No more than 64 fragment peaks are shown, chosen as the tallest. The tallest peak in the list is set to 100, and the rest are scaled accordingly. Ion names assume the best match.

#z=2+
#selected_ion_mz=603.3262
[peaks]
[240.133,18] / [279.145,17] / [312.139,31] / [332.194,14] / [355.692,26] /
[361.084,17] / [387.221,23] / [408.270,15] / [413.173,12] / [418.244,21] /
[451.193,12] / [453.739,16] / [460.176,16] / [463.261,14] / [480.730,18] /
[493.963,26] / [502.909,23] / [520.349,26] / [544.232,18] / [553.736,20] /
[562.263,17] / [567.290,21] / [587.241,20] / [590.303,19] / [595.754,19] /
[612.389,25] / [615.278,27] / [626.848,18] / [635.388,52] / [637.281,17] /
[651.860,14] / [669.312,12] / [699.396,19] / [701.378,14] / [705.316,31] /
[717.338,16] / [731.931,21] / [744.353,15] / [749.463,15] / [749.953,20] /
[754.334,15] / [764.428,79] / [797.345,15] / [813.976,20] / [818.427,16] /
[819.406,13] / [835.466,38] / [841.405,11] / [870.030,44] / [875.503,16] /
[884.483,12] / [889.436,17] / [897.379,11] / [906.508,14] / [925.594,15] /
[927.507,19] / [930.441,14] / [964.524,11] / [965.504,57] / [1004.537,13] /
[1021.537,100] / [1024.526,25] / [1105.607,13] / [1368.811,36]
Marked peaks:
- y7++, 418.244
- y5+, 635.388
- y6+, 764.428
- y7-NH3+, 818.427
- y7+, 835.466
- b9+, 884.483
- y8+, 964.524
- y9+, 1021.537
Best hit: ALGEAETVLFR
Assignment confidence: firm
Chemical formula: C54H88N14O17 | Calculated monoisotopic mass: 1204.6452 Da | Bonds covered: 6 of 10 | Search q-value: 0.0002 | Source protein: tRNA endonuclease ANKZF1 (Ankzf1, Q80UU1) | Stretches of unproven order: A1-L2, T7-L9, F10-R11

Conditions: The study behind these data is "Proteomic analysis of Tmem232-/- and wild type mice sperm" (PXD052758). The origin of the sample is Mus musculus. Conditions of this sample: material: sperm from caudal epididymis; time: 8 weeks old; multiplexed genotypes: Tmem232 knockout and wild type. Proteins were proteolysed with trypsin. Mass spectrometer used: timsTOF Pro. Processing: isotope clusters collapsed and converted to charge 1; other peaks left as measured.